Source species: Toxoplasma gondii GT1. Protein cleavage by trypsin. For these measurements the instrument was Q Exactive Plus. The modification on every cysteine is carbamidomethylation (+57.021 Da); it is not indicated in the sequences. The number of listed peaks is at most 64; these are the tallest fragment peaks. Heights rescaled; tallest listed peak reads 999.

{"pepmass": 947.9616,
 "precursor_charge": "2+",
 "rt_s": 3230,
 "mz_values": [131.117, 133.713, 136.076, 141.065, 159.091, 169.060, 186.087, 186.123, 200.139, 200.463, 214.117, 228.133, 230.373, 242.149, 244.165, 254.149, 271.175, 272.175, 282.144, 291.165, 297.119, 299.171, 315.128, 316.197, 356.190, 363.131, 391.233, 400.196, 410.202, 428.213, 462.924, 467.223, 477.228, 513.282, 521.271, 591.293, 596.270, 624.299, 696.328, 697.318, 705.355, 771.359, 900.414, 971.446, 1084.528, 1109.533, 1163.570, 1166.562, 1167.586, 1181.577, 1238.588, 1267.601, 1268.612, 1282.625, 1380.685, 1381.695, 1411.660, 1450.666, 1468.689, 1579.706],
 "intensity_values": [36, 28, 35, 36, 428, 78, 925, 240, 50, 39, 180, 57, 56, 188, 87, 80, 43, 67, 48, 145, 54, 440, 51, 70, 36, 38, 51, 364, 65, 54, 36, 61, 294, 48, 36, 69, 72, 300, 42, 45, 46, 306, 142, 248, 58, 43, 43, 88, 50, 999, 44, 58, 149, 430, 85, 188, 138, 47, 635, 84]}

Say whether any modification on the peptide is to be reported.
Nope.

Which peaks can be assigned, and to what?
291.165 is y3 +GSK, 477.228 is y5 +GE, 624.299 is y6 +F, 771.359 is y7 +F, 900.414 is y8 +E, 971.446 is y9 +A, 1084.528 is y10 +L, 1181.577 is y11 +P, 591.293 is y11 2+, 1282.625 is y12 +T, 1411.660 is y13 +E, 1468.689 is y14 +G, 186.087 is b2 +AN, 299.171 is b3 +L, 1163.570 is y11-H2O, 1450.666 is y14-H2O, 1579.706 is y15-NH3, 169.060 is b2-NH3, 282.144 is b3-NH3, 410.202 is b4-NH3, 467.223 is b5-NH3, 596.270 is b6-NH3, 696.328 is b7-H2O, 697.318 is b7-NH3, 271.175 is a3, 200.139 is internal-NL-CO, 228.133 is internal-NL, 242.149 is internal-LQ, 297.119 is internal-QGE-H2O, 315.128 is internal-QGE, 356.190 is internal-NLQ, 428.213 is internal-LQGE, 705.355 is internal-PLAEFF

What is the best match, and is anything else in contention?
ANLQGETPLAEFFGEGSK - 99%

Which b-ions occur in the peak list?
b2 and b3.

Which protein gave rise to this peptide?
SAG-related sequence SRS52A (TGGT1_315320, S7UMK1), residues 93 to 110.

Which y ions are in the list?
y3, y5, y6, y7, y8, y9, y10, y11, y12, y13 and y14.

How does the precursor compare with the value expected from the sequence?
The mass error is -1.2 ppm, as the calculated m/z is 947.9627.